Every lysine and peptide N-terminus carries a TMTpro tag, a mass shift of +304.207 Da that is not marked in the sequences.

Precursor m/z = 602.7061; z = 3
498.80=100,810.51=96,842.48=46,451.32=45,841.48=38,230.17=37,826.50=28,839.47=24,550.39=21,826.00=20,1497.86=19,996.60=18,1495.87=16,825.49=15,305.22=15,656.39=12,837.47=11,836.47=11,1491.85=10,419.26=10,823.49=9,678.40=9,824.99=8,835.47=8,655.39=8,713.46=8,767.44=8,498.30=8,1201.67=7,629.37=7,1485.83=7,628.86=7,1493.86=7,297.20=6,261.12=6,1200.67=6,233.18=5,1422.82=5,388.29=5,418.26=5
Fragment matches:
451.32 → y1
550.39 → y2
713.46 → y3
810.51 → y4
996.60 → b4
498.80 → b4++
628.86 → b6++
678.40 → b7++
261.12 → internal PY
305.22 → intact tag
629.37 → b6++ 13C
Peptide: GKSDPYVK [confident]
Chemical formula: C64[13C]21H139N13[15N]6O22 | Matched intensity: 45% | Taxon: Mus musculus | Precursor neutral mass: 1805.096 Da | Residues whose order the peaks leave open: G1-D4

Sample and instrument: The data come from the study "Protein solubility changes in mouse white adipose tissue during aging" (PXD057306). The sample material stems from Mus musculus. Tissue fractions run on short SDS gels, in-gel trypsin digestion, 18-plex TMT labeling, pooling, basic pH reverse phase fractionation; nano C18 90 min gradient, Q Exactive HF data-dependent HCD MS/MS. Cleaved with trypsin. Which instrument and fragmentation? Q Exactive HF and HCD.